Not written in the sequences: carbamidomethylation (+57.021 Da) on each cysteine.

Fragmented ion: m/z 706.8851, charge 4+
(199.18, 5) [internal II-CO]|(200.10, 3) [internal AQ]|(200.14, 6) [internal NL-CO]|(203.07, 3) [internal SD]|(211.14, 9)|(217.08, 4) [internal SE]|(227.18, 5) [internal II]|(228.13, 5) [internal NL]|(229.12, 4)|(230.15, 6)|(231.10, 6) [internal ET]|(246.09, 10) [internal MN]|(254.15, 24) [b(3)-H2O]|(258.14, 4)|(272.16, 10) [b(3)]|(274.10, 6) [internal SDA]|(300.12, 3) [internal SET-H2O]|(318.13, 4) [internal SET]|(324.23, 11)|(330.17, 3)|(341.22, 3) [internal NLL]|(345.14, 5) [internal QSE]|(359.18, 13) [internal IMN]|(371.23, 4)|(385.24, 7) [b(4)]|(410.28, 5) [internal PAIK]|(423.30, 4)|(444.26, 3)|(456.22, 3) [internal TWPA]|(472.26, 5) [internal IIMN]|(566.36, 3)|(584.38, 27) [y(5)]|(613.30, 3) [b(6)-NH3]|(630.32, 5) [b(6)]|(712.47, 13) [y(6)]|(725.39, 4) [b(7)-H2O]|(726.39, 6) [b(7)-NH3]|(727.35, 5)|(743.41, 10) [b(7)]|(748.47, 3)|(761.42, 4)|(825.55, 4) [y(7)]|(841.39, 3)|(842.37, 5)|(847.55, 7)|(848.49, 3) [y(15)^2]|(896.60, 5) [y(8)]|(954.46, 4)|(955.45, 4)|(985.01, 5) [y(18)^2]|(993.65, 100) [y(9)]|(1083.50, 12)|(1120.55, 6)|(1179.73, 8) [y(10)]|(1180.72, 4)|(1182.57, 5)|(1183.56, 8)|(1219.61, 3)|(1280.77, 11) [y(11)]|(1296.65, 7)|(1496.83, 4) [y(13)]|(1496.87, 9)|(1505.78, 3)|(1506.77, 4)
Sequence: GTIIMNLLSDAAQSETWPAIKPQLVK
Reliability: 0.99
Other contenders: none close
PTMs: none
Monoisotopic mass: 2823.5205 Da
Precursor error: -3.2 ppm
Backbone bonds with an ion: 14 of 25
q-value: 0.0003
Order taken from the database: G1-I3, M5-N6, S9-A11, A12-Q13, S14-E15, P22-K26

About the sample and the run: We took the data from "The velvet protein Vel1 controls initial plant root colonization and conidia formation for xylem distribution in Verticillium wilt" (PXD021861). Origin (species): Verticillium dahliae JR2. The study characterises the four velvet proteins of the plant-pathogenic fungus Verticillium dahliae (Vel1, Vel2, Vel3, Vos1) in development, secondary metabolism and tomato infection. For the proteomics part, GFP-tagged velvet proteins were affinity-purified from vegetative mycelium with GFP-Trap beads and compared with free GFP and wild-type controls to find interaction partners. The sample: strain: JR2; material: mycelium; medium: potato dextrose medium; time: 72 h growth; extract: GFP-Trap affinity pull-down. The digesting enzyme was trypsin. Tandem mass spectra were obtained on Q Exactive HF. Note that fragments of known charge are reported as if singly charged.